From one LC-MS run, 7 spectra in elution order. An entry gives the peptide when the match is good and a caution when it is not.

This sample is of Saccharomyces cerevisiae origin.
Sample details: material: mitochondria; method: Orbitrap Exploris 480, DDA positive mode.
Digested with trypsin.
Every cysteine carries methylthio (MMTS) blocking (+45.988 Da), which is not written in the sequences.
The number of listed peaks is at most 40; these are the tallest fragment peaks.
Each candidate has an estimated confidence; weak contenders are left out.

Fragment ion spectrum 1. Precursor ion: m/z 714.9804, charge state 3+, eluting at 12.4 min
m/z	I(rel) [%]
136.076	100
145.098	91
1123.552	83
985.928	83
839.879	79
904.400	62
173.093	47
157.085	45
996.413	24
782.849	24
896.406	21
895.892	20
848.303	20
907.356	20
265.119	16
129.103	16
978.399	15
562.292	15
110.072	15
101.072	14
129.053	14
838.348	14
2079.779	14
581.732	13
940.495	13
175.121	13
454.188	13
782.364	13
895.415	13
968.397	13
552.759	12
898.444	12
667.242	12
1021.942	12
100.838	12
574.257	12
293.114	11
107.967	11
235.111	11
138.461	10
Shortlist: {"TAYEDSESHPQIEEQSHR": "90%"}
Precursor error: -2.6 ppm | Explained intensity: 63% | Bonds covered: 7 of 17
Ion assignments: y1 = 175.12, y7 = 898.44, y9 = 1123.55, y13^2+ = 782.36, y14^2+ = 839.88, y15^2+ = 904.40, y16^2+ = 985.93, b2 = 173.09, y15-NH3^2+ = 895.89, a2 = 145.10, internal AY = 235.11, internal YE-CO = 265.12, internal YE = 293.11, imm(Q) = 101.07, imm(H) = 110.07, imm(Y) = 136.08

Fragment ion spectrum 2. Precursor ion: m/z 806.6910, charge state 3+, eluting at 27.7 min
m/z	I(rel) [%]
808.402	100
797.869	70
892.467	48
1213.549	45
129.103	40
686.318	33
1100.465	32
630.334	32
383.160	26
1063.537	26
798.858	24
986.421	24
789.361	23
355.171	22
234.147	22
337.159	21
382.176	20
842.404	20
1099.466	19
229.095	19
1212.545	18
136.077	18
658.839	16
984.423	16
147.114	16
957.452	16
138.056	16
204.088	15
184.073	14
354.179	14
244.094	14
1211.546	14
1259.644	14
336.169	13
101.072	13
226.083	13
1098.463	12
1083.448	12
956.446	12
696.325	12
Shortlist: {"NNENNKPSYTGNENGVYDNFK": "90%"}
Precursor error: -0.3 ppm | Explained intensity: 17% | Bonds covered: 5 of 20
Ion assignments: y1 = 147.11, y5 = 686.32, y7 = 842.40, y8 = 956.45, b2 = 229.10, y1-H2O = 129.10, imm(Y) = 136.08

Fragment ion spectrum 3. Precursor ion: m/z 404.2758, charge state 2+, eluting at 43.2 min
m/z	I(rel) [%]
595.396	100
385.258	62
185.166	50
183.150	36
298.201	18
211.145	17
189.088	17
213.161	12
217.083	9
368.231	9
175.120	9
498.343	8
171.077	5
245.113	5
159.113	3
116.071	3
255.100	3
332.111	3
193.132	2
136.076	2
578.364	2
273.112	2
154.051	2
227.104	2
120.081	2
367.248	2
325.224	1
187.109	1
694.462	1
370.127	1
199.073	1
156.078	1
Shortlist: {"IVPLPIR": "99%"}
Precursor error: -0.9 ppm | Explained intensity: 83% | Bonds covered: 5 of 6
Ion assignments: y1 = 175.12, y3 = 385.26, y4 = 498.34, y5 = 595.40, y5^2+ = 298.20, y6 = 694.46, b2 = 213.16, y3-H2O = 367.25, y3-NH3 = 368.23, y5-NH3 = 578.36, a2 = 185.17, internal PL-CO = 183.15, internal PL = 211.15

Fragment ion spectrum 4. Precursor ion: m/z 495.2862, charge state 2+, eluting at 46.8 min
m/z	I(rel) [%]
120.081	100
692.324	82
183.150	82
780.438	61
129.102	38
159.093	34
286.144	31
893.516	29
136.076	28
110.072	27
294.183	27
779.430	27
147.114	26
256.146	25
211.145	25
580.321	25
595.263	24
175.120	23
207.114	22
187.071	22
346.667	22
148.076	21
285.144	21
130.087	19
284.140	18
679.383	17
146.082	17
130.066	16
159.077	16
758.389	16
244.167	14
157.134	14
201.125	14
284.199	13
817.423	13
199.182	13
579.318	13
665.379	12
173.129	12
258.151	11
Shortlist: {"PLTVGEVFK": "98%"}
Precursor error: -1.5 ppm | Explained intensity: 37% | Bonds covered: 4 of 8
Ion assignments: y1 = 147.11, y2 = 294.18, y5 = 579.32, y7 = 779.43, b2 = 211.15, y1-H2O = 129.10, y1-NH3 = 130.09, a2 = 183.15, a3 = 284.20, internal VGE = 286.14, imm(F) = 120.08

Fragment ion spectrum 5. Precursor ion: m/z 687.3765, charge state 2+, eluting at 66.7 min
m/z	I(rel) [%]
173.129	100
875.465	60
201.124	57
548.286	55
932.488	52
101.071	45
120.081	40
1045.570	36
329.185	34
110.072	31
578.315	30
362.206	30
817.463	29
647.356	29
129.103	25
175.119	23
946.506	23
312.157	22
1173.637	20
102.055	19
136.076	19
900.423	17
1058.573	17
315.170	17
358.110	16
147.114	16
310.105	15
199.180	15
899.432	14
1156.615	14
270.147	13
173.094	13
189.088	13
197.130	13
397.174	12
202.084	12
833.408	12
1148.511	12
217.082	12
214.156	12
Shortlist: {"ISNLAPFLIDDR": "60%"}
Ion assignments: y1 = 175.12, y7 = 875.47, y8 = 946.51, y10 = 1173.64, b2 = 201.12, b3 = 315.17, y10-NH3 = 1156.62, y10-H2O^2+ = 578.32, a2 = 173.13, imm(F) = 120.08

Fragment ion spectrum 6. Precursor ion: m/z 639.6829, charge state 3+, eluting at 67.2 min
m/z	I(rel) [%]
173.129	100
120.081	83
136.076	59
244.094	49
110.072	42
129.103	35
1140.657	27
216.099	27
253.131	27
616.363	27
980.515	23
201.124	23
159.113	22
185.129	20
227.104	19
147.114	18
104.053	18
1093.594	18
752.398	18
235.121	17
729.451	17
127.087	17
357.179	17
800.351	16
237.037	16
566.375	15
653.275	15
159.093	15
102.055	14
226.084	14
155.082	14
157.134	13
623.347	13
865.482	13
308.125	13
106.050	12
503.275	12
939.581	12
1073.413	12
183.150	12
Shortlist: {"NEISGYIGSGPLIILHPH": "90%"}
Precursor error: +5.9 ppm | Explained intensity: 39% | Bonds covered: 8 of 17
Ion assignments: y2 = 253.13, y4 = 503.28, y5 = 616.36, y6 = 729.45, y8 = 939.58, y11 = 1140.66, b2 = 244.09, b3 = 357.18, y2-H2O = 235.12, b2-H2O = 226.08, a2 = 216.10, internal SGY = 308.13, imm(E) = 102.06, imm(H) = 110.07, imm(Y) = 136.08

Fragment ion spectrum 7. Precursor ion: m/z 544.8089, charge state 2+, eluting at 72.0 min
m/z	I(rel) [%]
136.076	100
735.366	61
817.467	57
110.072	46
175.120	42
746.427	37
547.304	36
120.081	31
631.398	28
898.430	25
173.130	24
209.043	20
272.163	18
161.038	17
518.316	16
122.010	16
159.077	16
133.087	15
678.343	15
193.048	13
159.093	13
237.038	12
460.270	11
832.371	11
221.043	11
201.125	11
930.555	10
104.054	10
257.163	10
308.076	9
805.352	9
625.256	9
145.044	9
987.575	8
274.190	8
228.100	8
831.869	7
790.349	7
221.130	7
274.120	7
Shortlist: {"TGLADLMVLR": "98%"}
Precursor error: -2.5 ppm | Explained intensity: 30% | Bonds covered: 7 of 9
Ion assignments: y1 = 175.12, y4 = 518.32, y5 = 631.40, y6 = 746.43, y7 = 817.47, y8 = 930.56, y9 = 987.58, b2 = 159.08, b3 = 272.16, imm(M) = 104.05